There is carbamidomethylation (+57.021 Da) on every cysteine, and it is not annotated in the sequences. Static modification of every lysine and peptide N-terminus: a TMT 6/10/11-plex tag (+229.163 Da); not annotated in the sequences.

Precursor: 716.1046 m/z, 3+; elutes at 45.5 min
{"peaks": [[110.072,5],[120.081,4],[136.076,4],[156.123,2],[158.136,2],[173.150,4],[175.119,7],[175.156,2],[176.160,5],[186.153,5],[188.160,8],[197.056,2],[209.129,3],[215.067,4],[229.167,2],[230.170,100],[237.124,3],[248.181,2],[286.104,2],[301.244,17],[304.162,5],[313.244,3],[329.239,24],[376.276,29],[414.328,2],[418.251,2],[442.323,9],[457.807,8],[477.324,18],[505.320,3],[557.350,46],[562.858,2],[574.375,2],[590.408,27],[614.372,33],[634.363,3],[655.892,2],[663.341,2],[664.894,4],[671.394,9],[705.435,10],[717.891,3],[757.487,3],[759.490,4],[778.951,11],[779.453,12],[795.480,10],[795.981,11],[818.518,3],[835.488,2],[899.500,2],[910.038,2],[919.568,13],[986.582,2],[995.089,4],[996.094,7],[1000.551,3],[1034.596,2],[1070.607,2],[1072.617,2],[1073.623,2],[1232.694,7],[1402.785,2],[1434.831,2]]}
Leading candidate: VIDKPTDTLN(deam)ITK
Confidence: 99%
PTMs: deamidation on N10; Theoretical neutral mass: 2145.2865 Da; Mass error: +2.5 ppm; Explained intensity: 76%; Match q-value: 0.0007; Residues the ladder does not order: P5-T6
Annotated peaks:
ion	m/z
whole tag	230.170
a1	301.244
b1	329.239
y1	376.276
a2	414.328
b2	442.323
b4^2	457.807
y2	477.324
b3	557.350
y3	590.408
b7^2	614.372
b8-H2O^2	655.892
b8^2	664.894
int. DKPT	671.394
y4	705.435
b10^2	778.951
b10^2 isotope	779.453
y10^2	795.480
y10^2 isotope	795.981
y5	818.518
b11^2	835.488
y6	919.568
y7	1034.596
y9	1232.694

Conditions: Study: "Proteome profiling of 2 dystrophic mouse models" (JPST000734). The biological source of the sample is Mus musculus. Experimental condition: strain: C57BL/6 background; material: tibialis anterior muscle; health: mixed: healthy and Duchenne muscular dystrophy models; time: 80 weeks of age; multiplexed genotypes: wild type, mdx, mdx52 (3 mice each); fraction: IEF fraction 44. The digestion used trypsin. Peptides were fragmented with HCD and the spectra were recorded on Q Exactive.